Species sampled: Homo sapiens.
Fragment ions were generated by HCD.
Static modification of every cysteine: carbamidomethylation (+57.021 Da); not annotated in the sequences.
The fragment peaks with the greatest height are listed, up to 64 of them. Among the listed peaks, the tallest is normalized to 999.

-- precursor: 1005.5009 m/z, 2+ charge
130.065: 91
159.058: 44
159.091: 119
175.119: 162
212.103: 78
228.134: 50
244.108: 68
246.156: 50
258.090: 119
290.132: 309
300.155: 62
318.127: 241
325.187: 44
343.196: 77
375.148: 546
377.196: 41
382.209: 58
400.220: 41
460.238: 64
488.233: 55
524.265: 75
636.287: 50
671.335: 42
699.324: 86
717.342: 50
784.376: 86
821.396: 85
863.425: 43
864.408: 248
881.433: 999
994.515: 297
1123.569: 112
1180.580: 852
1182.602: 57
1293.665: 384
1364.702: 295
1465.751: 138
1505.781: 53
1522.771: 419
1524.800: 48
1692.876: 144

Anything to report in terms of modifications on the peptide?
None to report.

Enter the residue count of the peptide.
Residues: 18.

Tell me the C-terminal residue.
R, arginine.

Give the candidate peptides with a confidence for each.
MWGIGTAIGELPPYFMAR
Chance of being right: 99%
Alternative assignments: none found

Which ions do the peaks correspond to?
mz,ion
159.09,immonium W
175.12,y1
228.13,internal GIG
244.11,internal WG
246.16,y2
290.13,a2
300.16,internal IGE
318.13,b2
343.20,internal IGTA
375.15,b3
377.20,y3
460.24,a4
488.23,b4
524.27,y4
636.29,internal PPYFM
699.32,b7-18
717.34,b7
784.38,y6
864.41,y7-17
881.43,y7
994.52,y8
1123.57,y9
1180.58,y10
1293.67,y11
1364.70,y12
1465.75,y13
1522.77,y14
1692.88,y16

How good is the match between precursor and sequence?
Theoretical m/z = 1005.5024, thus error = -1.5 ppm.

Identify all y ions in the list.
y1, y2, y3, y4, y6, y7, y8, y9, y10, y11, y12, y13, y14 and y16.